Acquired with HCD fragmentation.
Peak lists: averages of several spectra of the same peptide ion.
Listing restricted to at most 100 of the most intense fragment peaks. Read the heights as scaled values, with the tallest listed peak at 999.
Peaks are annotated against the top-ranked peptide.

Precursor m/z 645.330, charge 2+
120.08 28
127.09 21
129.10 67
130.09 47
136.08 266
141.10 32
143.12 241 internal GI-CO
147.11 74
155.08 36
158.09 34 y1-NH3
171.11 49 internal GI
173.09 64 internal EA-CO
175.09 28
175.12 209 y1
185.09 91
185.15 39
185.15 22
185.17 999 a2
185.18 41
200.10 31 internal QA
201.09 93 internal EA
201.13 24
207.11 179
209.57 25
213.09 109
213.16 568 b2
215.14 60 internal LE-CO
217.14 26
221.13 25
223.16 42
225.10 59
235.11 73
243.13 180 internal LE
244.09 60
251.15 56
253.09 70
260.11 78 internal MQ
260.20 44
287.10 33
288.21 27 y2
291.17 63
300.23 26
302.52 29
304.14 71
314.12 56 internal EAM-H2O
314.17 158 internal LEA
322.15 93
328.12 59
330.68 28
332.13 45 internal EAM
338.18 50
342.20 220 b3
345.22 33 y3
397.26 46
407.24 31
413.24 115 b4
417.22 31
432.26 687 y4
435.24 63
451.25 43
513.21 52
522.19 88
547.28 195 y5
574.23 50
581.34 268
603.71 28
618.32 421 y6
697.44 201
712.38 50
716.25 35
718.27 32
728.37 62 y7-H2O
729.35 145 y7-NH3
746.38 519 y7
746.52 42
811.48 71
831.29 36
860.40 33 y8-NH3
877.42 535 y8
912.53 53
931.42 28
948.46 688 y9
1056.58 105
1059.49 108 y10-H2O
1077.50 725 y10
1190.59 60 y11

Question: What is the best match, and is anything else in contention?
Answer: VLEAMQADSGIR - 99%

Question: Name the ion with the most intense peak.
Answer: m/z 185.17 is due to a2, that is, the first 2 residues (VL), charge 1+, minus CO.

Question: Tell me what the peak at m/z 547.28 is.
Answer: The identity of the m/z 547.28 peak is y5: the last 5 residues (DSGIR), charge 1+.

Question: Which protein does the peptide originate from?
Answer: Glycerol kinase (glpK, P0A6F3), residues 392 to 403.